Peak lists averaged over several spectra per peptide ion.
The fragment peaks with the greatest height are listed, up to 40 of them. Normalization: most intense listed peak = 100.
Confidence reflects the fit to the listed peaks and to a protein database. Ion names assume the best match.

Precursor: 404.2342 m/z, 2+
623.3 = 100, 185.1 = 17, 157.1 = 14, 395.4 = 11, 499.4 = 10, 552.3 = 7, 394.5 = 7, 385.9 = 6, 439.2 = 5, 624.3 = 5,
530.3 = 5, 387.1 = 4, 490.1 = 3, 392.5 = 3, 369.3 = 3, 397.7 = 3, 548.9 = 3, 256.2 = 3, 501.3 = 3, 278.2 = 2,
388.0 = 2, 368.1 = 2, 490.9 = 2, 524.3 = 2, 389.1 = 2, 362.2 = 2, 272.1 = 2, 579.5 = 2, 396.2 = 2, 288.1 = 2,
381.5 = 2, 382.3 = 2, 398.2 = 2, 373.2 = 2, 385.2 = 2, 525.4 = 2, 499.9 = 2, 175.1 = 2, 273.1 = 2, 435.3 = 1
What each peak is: 439.2 is y3 | 552.3 is y4 | 623.3 is y5 | 185.1 is b2 | 256.2 is b3 | 369.3 is b4 | 157.1 is a2 | 395.4 is precursor-H2O 2+ | 624.3 is y5 iso1
Suggested sequence: AIALYEK
Assignment confidence: 85%
Not ruled out: none in contention
Chemical formula: C38H62N8O11; Intensity explained: 66%; Backbone bonds with an ion: 3 of 6; Source protein: Uncharacterized protein C777.12c (SPCC777.12c, O74551); Taxon: Schizosaccharomyces pombe

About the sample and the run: Species sampled: Schizosaccharomyces pombe. The fragmentation method was CID. Fragment tolerance: 0.5 m/z.